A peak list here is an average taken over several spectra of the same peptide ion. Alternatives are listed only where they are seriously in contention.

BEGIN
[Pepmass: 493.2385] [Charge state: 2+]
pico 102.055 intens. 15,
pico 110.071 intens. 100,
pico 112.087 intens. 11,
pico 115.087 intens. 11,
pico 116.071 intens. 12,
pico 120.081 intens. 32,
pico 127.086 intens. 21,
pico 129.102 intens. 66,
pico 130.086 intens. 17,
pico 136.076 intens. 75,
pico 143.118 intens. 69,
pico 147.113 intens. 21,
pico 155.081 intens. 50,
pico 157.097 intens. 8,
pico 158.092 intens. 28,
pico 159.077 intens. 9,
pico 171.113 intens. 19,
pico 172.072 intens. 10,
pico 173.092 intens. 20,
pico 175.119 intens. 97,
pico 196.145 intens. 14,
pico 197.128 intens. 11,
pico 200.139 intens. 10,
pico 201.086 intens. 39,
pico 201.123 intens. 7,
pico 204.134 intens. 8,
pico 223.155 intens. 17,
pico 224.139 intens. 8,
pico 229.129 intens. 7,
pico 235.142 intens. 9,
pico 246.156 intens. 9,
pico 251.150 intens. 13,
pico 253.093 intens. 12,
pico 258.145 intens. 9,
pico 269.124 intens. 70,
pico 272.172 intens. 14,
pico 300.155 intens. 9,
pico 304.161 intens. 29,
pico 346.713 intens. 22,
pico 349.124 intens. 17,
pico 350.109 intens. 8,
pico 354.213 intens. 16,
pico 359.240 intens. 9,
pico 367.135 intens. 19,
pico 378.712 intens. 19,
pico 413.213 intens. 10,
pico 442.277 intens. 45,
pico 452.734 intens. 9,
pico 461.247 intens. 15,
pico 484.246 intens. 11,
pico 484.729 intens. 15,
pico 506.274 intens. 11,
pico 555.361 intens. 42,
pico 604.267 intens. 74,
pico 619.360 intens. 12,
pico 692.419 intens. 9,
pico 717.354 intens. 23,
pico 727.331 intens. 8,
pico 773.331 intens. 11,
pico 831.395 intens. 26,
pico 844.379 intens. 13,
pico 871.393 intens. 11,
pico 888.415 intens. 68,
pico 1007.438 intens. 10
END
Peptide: PGNIGNEER
Probability correct: 99%
Not ruled out: none close
PTMs: none
Formula: C39H64N14O16
Calculated mass: 984.4625 Da
Share of listed intensity explained: 35%
Bonds covered: 6 of 8
Source protein: 4-hydroxy-3-methylbut-2-en-1-yl diphosphate synthase (flavodoxin) (ispG, P62620)
Organism: Escherichia coli
Fragment ions: [(102.055, "imm E"), (112.087, "imm R-NH3"), (127.086, "a2"), (155.081, "b2"), (158.092, "y1-NH3"), (175.119, "y1"), (269.124, "b3"), (304.161, "y2"), (484.729, "precursor-NH3++"), (604.267, "y5"), (717.354, "y6"), (831.395, "y7"), (871.393, "y8-NH3"), (888.415, "y8")]

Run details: The sample was taken from Escherichia coli. Fragmentation = HCD.